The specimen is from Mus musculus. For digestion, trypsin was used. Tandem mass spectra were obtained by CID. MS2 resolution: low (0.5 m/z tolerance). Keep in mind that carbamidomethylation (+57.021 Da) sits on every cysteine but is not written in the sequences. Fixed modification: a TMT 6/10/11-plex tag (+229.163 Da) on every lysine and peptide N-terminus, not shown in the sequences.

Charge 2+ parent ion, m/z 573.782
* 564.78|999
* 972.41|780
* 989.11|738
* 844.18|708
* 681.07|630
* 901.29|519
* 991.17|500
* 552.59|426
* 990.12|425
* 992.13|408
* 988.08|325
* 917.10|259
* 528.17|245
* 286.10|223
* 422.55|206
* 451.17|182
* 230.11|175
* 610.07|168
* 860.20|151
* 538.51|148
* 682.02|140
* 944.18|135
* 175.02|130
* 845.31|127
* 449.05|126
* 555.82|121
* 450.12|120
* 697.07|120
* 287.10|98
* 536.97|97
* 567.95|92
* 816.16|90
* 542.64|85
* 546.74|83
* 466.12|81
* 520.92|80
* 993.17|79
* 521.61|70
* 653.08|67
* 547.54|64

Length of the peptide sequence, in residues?
A total of 8 residues.

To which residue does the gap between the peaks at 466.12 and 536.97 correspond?
A residue mass of 71.04, that of alanine (A), matches the observed gap of 70.85.

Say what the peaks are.
y1: 175.02
y3-NH3: 286.10
y4-NH3: 449.05
y4: 466.12
y5: 536.97
precursor-H2O++: 564.78
b3: 610.07
a4: 653.08
b4: 681.07
b4 isotope: 682.02
y6: 697.07
b5: 844.18
b5 isotope: 845.31
y7: 860.20
b6: 901.29
b7: 972.41

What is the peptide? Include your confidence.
{"GYCAYGAR": "99%"}

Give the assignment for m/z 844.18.
m/z: 844.18 | Ion: b5 | Description: the first 5 residues (GYCAY), charge 1+

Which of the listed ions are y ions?
y1, y4, y5, y6 and y7.